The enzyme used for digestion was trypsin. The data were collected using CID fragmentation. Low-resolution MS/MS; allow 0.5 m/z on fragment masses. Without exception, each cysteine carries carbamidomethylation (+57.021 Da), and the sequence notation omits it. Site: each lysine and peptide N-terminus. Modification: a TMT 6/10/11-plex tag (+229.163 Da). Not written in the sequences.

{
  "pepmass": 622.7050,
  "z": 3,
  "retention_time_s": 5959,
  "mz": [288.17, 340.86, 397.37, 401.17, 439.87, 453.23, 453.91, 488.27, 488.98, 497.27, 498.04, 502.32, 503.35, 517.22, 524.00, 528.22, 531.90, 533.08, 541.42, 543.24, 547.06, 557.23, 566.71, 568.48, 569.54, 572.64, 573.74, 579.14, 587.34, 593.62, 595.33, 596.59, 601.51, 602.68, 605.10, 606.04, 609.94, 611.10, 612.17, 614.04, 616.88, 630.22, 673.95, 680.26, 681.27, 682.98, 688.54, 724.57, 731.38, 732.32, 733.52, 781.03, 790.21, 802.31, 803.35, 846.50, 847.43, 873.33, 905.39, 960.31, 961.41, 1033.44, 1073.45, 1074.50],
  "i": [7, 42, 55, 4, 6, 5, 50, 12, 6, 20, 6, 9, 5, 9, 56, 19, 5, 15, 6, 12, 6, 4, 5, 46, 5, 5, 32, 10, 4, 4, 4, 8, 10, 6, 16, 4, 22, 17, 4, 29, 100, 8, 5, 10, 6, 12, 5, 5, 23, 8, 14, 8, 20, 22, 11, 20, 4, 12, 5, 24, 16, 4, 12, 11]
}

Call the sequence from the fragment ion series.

Taking the precursor at m/z 622.7050 with its charge of 3+, we get a neutral mass of 1865.093 Da.

y ions, from the C-terminus, starting at water plus a proton (19.018):
y2 288.17: +269.15 = a gap (could be L/I + R, in either order)
y3 401.17: +113.00 = L/I
y4 502.32: +101.15 = T
y5 630.22: +127.90 = Q
y6 731.38: +101.16 = T
y7 802.31: +70.93 = A
y8 873.33: +71.02 = A
y9 960.31: +86.98 = S
y10 1073.45: +113.14 = L/I
Step from the final y ion to the whole peptide (MH+): 792.65 = an unassigned stretch

b ladder, starting at 1.007 for a proton, read from the N-terminus:
b? 543.24: +542.23 = an unassigned stretch
b? 680.26: +137.02 = H

Between the cleavages of b 680.26 and y 1073.45, by the precursor mass: 113.40 = L/I

Result: [542.23]HLLSAATQTL[269.15], incomplete where a mass is shown. Mass does not tell L from I, so L stands for either.

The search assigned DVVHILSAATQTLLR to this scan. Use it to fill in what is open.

The gap of 542.23 is (+229.16)-DVV, calculated 542.327.
The gap of 269.15 is LR, calculated 269.185.
Total: 1865.094 Da calculated, 1865.093 Da from the precursor.

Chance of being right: 99%
Labelled peaks:
* 288.17 = y2
* 401.17 = y3
* 502.32 = y4
* 630.22 = y5
* 731.38 = y6
* 802.31 = y7
* 873.33 = y8
* 960.31 = y9
* 1073.45 = y10
* 593.62 = y11++
* 543.24 = b3
* 680.26 = b4
* 340.86 = b4++
* 397.37 = b5++
* 453.91 = b6++
* 497.27 = b7++
* 533.08 = b8++
* 568.48 = b9++
* 682.98 = b11++
* 733.52 = b12++
* 790.21 = b13++
* 846.50 = b14++
* 528.22 = y10-H2O++
* 488.27 = b7-H2O++
* 609.94 = b10-H2O++
* 616.88 = p-H2O+++
* 681.27 = b4 isotope
* 732.32 = y6 isotope
* 803.35 = y7 isotope
* 961.41 = y9 isotope